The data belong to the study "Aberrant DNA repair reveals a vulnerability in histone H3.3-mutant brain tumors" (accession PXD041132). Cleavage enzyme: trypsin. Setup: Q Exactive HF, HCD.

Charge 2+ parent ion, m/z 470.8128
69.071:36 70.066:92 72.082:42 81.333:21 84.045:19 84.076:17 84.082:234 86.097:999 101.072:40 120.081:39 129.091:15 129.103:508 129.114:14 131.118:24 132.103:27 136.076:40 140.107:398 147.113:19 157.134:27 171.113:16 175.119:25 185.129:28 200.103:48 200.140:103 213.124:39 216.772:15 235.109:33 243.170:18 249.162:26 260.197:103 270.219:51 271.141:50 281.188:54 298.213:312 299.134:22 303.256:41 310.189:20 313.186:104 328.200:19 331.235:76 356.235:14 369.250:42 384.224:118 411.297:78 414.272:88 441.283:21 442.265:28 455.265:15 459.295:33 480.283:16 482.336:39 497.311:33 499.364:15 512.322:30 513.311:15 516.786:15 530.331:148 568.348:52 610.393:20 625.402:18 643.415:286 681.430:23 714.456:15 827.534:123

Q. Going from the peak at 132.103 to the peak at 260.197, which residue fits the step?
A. The observed gap, 128.094, agrees with the residue mass of lysine (K), 128.095.

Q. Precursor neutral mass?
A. From (m/z − 1.00728) × 2 we get 939.611 Da.

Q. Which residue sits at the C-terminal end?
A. It is leucine or isoleucine (L/I).

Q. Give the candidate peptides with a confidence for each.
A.
#1 IK[+56.0262]LAQAKL (confidence 90%)

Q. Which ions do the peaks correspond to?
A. y1 = 132.10, y2 = 260.20, y3 = 331.24, y4 = 459.30, y5 = 530.33, y6 = 643.42, y7 = 827.53, y7++ = 414.27, b2 = 298.21, b3 = 411.30, b4 = 482.34, b5 = 610.39, b6 = 681.43, y2-NH3 = 243.17, y4-H2O = 441.28, y4-NH3 = 442.27, b2-NH3 = 281.19, a2 = 270.22, int(LA-CO) = 157.13, int(LA) = 185.13, int(AQ) = 200.10, int(AK) = 200.14, int(AQA) = 271.14, int(LAQ) = 313.19, int(QAK) = 328.20, int(K[+56.0262]LA) = 369.25, int(LAQA) = 384.22, int(K[+56.0262]LAQ) = 497.31, imm Q-NH3 = 84.05, imm K-NH3 = 84.08, imm L/I = 86.10, imm Q = 101.07

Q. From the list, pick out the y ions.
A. y1, y2, y3, y4, y5, y6 and y7.